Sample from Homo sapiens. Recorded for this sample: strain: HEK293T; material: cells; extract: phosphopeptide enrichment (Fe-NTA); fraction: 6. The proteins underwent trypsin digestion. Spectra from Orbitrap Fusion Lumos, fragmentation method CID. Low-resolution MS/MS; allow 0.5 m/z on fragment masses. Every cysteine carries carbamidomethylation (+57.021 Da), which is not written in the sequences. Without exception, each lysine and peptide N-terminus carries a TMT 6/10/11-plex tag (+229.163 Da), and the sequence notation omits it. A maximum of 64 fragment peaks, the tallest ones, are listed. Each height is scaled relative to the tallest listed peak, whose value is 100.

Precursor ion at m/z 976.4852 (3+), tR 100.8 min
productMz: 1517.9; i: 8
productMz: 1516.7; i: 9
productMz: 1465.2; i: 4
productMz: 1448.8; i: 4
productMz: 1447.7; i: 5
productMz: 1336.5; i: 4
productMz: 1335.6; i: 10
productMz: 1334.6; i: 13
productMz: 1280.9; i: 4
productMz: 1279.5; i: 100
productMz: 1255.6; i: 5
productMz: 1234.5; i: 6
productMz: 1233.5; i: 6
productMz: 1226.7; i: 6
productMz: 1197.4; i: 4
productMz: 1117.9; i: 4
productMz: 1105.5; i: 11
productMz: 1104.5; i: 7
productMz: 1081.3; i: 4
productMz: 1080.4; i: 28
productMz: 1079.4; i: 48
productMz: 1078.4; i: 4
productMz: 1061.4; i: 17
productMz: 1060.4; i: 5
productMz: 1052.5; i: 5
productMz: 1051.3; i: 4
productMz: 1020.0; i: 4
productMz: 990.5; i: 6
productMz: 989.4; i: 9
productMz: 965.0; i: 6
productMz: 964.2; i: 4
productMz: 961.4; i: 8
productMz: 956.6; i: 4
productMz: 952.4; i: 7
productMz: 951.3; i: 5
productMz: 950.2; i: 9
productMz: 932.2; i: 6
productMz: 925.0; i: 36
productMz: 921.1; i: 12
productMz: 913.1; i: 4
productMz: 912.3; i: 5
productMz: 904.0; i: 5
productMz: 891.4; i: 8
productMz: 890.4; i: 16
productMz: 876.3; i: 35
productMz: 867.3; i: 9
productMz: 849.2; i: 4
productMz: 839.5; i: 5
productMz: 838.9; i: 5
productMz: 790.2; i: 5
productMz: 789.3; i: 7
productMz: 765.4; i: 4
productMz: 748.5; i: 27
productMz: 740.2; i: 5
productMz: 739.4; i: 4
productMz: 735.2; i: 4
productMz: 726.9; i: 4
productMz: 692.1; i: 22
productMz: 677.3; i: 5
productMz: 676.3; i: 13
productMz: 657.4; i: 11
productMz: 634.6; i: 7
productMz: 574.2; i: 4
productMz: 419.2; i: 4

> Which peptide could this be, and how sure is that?
SGLFTNTEPHS[Phospho]ITEDVTISAVMLR (prob. 0.98)

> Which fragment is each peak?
[(419.2, "y3 +MLR"), (676.3, "y6 +SAV"), (789.3, "y7 +I"), (890.4, "y8 +T"), (989.4, "y9 +V"), (1104.5, "y10 +D"), (1233.5, "y11 +E"), (1334.6, "y12 +T"), (1447.7, "y13 +I"), (876.3, "y15(2+) +HS[Phospho]"), (925.0, "y16(2+) +P"), (735.2, "b5"), (849.2, "b6 +N"), (1079.4, "b8 +TE"), (657.4, "b10(2+) +PH"), (912.3, "b14(2+)"), (1516.7, "y14-H3PO4"), (867.3, "y15-H2O(2+)"), (692.1, "b11-H3PO4(2+)"), (748.5, "b12-H3PO4(2+)"), (921.1, "b15-H3PO4(2+)"), (961.4, "b15-NH3(2+) or b15-H2O(2+)"), (677.3, "y6 M+1"), (891.4, "y8 M+1"), (990.5, "y9 M+1"), (1080.4, "b8 M+1"), (1335.6, "y12 M+1"), (1448.8, "y13 M+1"), (1517.9, "y14-H3PO4 M+1")]

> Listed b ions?
b5, b6, b8, b10 and b14.